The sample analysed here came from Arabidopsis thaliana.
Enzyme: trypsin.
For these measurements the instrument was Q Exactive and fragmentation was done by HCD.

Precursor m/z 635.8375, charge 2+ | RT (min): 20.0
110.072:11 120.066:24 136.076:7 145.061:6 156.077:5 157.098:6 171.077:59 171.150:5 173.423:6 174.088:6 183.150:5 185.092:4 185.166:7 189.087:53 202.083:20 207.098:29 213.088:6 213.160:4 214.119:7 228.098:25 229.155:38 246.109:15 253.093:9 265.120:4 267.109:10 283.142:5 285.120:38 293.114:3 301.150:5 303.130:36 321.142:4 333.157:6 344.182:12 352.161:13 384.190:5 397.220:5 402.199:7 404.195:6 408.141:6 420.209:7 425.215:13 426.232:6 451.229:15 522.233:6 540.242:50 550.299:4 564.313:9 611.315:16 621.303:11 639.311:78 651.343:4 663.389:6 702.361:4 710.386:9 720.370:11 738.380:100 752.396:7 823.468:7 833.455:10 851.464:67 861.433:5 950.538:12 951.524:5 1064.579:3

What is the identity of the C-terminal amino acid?
T, that is, threonine.

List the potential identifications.
STVHDVVLVGGST (high, 99%)

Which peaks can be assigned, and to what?
110.072: imm(H), 120.066: y1, 145.061: internal-GS, 157.098: internal-VG, 171.077: b2-H2O, 185.166: internal-VL-CO, 189.087: b2, 202.083: internal-GGS, 207.098: y2, 213.160: internal-VL, 214.119: internal-VGG, 246.109: y3-H2O, 253.093: internal-HD, 301.150: internal-VGGS, 303.130: y4-H2O, 321.142: y4, 352.161: internal-VHD, 397.220: a4, 402.199: y5-H2O, 420.209: y5, 425.215: b4, 426.232: b8++, 451.229: internal-VHDV, 522.233: b5-H2O, 540.242: b5, 611.315: a6, 621.303: b6-H2O, 639.311: b6, 710.386: a7, 720.370: b7-H2O, 738.380: b7, 823.468: a8, 833.455: b8-H2O, 851.464: b8, 950.538: b9, 1064.579: b11

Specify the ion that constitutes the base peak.
m/z 738.380 is b7: the first 7 residues (STVHDVV), charge 1+.

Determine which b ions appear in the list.
b2, b4, b5, b6, b7, b8, b9 and b11.

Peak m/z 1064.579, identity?
m/z 1064.579 is labelled b11, which refers to the first 11 residues (STVHDVVLVGG), charge 1+.

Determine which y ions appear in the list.
y1, y2, y4 and y5.